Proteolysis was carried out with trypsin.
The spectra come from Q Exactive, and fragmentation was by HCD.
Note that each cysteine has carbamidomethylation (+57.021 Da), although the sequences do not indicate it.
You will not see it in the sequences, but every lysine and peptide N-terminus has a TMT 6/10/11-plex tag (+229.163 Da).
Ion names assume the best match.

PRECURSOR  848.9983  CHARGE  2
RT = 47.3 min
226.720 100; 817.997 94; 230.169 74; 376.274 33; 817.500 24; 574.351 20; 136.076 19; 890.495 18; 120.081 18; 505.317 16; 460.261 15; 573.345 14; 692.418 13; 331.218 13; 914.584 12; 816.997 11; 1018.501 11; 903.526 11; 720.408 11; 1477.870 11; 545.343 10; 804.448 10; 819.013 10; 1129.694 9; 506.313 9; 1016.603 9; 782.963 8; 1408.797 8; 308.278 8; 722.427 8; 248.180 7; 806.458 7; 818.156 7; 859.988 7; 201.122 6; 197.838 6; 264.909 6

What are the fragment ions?
* 376.274 = y1 +K
* 505.317 = y2 +E
* 331.218 = b1 +T
* 460.261 = b2 +E
* 573.345 = b3 +L
* 720.408 = b4 +F
* 545.343 = a3
* 692.418 = a4
* 816.997 = precursor-CH4SO++
* 120.081 = imm. F
* 230.169 = tag ion
* 506.313 = y2 13C

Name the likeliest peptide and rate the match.
TELFM[Oxidation]VLIEK [0.99]

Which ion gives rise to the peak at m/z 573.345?
m/z 573.345 is b3: the first 3 residues (TEL), charge 1+.

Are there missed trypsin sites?
No missed cleavages.